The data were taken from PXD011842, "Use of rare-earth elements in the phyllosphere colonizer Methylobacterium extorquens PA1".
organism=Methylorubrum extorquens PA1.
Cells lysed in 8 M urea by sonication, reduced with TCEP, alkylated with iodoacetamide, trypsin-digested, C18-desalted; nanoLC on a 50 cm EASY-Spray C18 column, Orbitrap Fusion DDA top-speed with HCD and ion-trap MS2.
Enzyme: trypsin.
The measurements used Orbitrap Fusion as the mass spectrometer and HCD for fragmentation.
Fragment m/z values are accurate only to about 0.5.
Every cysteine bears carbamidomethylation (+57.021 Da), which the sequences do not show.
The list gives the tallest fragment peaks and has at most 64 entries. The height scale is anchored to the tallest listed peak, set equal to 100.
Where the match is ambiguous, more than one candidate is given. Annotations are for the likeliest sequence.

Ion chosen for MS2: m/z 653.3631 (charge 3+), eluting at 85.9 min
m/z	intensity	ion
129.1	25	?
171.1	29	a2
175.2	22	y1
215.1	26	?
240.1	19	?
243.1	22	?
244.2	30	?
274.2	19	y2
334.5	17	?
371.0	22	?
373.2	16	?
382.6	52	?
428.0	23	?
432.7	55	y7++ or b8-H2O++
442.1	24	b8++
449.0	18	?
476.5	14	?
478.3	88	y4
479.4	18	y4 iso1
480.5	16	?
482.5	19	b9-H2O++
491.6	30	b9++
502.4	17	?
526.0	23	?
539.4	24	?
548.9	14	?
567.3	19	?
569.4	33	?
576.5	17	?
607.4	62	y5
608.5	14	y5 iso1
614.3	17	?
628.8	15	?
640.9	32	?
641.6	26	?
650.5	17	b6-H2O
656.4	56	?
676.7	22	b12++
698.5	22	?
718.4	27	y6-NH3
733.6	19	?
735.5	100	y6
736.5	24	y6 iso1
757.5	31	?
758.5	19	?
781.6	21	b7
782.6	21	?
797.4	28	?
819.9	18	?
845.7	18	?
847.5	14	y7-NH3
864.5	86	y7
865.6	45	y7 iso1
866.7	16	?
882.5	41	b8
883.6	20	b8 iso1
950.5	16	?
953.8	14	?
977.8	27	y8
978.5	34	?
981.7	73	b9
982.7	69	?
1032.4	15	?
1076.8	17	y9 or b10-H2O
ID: TPIREALTVLEQEGFVR (almost certain, 99%)
PTMs: none
Molecular formula: C87H144N24O27
Precursor error: +2.1 ppm
Bond coverage: 9 of 16
Precursor neutral mass: 1957.067 Da
Residues whose order the peaks leave open: T1-L7, G14-F15